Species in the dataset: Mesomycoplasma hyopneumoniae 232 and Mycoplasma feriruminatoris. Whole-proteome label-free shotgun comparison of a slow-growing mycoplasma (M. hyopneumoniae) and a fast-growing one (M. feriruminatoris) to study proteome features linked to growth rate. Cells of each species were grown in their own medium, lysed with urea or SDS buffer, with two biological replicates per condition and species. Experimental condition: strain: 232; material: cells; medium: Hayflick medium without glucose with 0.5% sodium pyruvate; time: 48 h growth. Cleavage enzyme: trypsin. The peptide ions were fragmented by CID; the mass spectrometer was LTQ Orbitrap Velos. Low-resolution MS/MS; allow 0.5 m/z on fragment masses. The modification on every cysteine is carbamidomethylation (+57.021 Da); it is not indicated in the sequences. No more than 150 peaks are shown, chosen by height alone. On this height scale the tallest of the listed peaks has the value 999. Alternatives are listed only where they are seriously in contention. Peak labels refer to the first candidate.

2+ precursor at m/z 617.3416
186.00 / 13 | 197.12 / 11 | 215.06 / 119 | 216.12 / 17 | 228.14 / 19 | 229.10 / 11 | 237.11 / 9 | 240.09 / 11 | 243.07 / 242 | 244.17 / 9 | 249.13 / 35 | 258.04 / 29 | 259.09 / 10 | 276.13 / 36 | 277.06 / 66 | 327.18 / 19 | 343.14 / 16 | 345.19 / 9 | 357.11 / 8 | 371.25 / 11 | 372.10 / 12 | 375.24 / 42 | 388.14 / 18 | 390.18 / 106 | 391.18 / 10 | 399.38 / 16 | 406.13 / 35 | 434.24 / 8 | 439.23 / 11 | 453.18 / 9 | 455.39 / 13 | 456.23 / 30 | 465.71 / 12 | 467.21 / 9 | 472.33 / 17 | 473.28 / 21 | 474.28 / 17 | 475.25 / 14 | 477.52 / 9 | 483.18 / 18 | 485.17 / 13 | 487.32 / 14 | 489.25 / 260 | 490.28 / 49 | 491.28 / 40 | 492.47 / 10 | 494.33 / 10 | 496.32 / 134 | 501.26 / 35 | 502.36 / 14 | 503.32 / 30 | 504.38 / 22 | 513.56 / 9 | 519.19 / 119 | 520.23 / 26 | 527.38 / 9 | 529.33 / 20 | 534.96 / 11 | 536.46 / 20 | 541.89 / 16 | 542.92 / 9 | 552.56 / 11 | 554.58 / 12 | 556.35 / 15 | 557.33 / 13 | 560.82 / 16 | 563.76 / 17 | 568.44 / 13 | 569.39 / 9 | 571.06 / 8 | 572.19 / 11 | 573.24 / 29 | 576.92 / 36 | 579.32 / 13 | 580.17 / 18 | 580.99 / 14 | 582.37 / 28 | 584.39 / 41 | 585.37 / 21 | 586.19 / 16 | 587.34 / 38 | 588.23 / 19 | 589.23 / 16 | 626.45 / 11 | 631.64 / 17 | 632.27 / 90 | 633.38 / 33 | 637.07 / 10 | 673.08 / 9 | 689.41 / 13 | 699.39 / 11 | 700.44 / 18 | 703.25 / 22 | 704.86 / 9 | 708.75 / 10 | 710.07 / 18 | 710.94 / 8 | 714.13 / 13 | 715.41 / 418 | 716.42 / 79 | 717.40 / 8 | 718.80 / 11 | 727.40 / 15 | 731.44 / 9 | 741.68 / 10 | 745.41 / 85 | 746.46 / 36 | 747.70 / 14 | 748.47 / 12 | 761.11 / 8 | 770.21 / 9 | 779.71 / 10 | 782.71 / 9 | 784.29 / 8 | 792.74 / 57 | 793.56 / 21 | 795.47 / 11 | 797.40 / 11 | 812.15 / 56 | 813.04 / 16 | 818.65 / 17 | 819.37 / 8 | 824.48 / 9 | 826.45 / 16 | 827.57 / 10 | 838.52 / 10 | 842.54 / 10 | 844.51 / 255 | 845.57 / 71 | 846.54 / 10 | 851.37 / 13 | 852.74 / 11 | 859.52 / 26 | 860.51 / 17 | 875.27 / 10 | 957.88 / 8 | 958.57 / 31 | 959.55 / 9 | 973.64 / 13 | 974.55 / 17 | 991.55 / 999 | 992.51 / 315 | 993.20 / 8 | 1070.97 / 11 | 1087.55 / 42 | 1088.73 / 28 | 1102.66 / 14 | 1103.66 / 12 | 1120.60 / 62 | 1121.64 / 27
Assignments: 276.13 -> y2 +EK, 375.24 -> y3 +V, 489.25 -> y4 +N, 715.41 -> y6 +II, 844.51 -> y7 +E, 991.55 -> y8 +F, 496.32 -> y8++, 1120.60 -> y9 +E, 243.07 -> b2 +IE, 390.18 -> b3 +F, 519.19 -> b4 +E, 632.27 -> b5 +I, 745.41 -> b6 +I, 859.52 -> b7 +N, 958.57 -> b8 +V, 1087.55 -> b9 +E, 258.04 -> y2-H2O, 584.39 -> y5-H2O, 501.26 -> b4-H2O, 215.06 -> a2, 391.18 -> b3 isotope, 490.28 -> y4 isotope, 502.36 -> b4-H2O isotope, 520.23 -> b4 isotope, 633.38 -> b5 isotope, 716.42 -> y6 isotope, 746.46 -> b6 isotope, 845.57 -> y7 isotope, 860.51 -> b7 isotope, 959.55 -> b8 isotope, 992.51 -> y8 isotope, 1088.73 -> b9 isotope, 1121.64 -> y9 isotope
Candidate: IEFEIINVEK [0.99]
Modifications: none
Mass error: +2.7 ppm
Backbone bonds with an ion: 9 of 9
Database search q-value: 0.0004
Protein match: Uncharacterized protein (mhp493, Q600G2)
Species: Mesomycoplasma hyopneumoniae